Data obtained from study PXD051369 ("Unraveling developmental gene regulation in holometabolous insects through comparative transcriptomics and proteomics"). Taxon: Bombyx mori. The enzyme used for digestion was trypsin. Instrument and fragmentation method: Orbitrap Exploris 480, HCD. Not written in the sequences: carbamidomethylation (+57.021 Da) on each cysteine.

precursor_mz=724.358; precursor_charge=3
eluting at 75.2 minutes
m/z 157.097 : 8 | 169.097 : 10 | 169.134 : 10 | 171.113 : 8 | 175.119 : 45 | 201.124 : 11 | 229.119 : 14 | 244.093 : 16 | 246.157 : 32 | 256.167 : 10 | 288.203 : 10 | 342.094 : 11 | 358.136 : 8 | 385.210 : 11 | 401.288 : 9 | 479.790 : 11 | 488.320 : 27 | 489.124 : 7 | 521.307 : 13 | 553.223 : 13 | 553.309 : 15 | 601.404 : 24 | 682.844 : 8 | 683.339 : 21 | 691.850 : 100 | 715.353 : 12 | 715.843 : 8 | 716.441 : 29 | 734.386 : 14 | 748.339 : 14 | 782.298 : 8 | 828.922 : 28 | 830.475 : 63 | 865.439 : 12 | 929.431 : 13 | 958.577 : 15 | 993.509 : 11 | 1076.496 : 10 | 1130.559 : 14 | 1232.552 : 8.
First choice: LGQSEPTSLQHQLEVYDAR
Chance of being right: 90%
Modifications: none; Elemental formula: C93H147N27O33; Monoisotopic mass: 2170.0655 Da; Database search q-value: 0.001; Observed mass: 2170.052 Da; Order not shown by the fragments: L1-G2, Q3-E5, P6-Q10, L13-D17
Explained peaks:
- 171.11: b2
- 175.12: y1
- 246.16: y2
- 828.92: y14^2+
- 865.44: y7
- 993.51: y8
- 1130.56: y9